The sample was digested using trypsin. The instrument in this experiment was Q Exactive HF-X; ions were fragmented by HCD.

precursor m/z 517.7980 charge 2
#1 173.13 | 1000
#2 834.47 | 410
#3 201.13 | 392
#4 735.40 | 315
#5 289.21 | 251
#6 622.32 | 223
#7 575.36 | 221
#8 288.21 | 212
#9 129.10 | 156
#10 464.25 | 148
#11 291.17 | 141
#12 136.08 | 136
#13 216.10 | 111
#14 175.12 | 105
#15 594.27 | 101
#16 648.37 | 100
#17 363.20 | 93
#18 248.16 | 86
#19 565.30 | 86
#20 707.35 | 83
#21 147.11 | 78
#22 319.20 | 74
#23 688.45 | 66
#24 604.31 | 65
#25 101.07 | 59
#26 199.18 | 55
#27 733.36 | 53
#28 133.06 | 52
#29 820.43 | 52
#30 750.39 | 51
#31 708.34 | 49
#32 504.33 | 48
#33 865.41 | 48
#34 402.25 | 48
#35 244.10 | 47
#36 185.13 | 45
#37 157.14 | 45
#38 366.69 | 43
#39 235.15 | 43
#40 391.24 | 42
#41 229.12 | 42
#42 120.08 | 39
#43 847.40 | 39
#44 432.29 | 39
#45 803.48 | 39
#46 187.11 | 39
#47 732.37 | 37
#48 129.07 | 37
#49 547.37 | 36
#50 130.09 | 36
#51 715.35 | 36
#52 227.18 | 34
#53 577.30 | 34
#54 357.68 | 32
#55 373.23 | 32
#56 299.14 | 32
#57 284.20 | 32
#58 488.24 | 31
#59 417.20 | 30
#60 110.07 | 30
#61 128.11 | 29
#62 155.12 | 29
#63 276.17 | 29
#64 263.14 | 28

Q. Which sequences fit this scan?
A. SIVSSELATK (99%)

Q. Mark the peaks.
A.
- 147.11: y1
- 248.16: y2
- 319.20: y3
- 432.29: y4
- 648.37: y6
- 735.40: y7
- 834.47: y8
- 201.13: b2
- 129.10: y1-H2O
- 130.09: y1-NH3
- 173.13: a2
- 157.14: LA-CO internal
- 185.13: LA internal
- 187.11: VS internal
- 417.20: SSEL internal

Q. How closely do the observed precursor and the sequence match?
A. Theory gives m/z 517.7900; the error is then +15.4 ppm.

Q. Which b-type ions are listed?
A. b2.

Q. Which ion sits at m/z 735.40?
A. m/z 735.40 = y7; the last 7 residues (SSELATK), charge 1+.

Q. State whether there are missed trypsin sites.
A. Missed cleavages: none.